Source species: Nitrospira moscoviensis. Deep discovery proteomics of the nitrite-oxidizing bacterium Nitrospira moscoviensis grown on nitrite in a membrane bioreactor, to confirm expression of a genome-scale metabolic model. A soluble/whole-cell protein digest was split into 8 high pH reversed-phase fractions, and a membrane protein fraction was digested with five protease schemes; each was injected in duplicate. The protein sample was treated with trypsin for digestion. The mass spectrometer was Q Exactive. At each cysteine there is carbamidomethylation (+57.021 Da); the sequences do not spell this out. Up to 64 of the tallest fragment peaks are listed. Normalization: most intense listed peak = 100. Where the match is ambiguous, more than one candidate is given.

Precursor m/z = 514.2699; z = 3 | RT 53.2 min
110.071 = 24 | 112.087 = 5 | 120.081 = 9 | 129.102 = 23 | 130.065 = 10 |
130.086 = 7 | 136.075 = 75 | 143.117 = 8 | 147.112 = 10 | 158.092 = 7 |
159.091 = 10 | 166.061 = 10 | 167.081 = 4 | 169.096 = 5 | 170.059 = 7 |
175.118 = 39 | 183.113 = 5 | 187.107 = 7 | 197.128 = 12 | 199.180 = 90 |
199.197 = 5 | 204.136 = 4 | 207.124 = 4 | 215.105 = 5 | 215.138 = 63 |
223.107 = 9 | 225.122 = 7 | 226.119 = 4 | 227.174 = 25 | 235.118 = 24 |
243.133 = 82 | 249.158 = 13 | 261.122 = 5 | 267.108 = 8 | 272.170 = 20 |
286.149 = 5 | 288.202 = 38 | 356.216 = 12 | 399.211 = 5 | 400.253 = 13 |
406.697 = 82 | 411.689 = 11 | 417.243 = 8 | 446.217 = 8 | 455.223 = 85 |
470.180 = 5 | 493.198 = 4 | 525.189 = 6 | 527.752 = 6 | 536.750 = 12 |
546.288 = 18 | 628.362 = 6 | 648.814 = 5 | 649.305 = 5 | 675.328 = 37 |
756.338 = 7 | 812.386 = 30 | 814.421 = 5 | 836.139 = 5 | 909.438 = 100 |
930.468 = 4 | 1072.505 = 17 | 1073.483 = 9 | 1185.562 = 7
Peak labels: 110.071 is imm(H) | 112.087 is imm(R-NH3) | 136.075 is imm(Y) | 158.092 is y_1-NH3 | 175.118 is y_1 | 199.180 is a_2 | 207.124 is internal PH-CO | 215.138 is internal LE-CO | 225.122 is internal LE-H2O | 227.174 is b_2 | 235.118 is internal PH | 243.133 is internal LE | 261.122 is internal YP | 267.108 is internal HE | 288.202 is y_2 | 356.216 is b_3 | 406.697 is y_6 2+ | 417.243 is y_3 | 446.217 is y_7-H2O 2+ | 455.223 is y_7 2+ | 493.198 is internal PHEE | 525.189 is internal HEEE | 527.752 is y_8-H2O 2+ | 536.750 is y_8 2+ | 546.288 is y_4 | 648.814 is y_10-H2O 2+ | 649.305 is y_10-NH3 2+ | 675.328 is y_5 | 812.386 is y_6 | 909.438 is y_7 | 1072.505 is y_8
Best candidate: ILEIYPHEEELR
Reliability: very high, 99%
PTMs: none
Calculated mass: 1539.7933 Da
Error: -3.5 ppm
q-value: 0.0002
Protein's organism: Nitrospira moscoviensis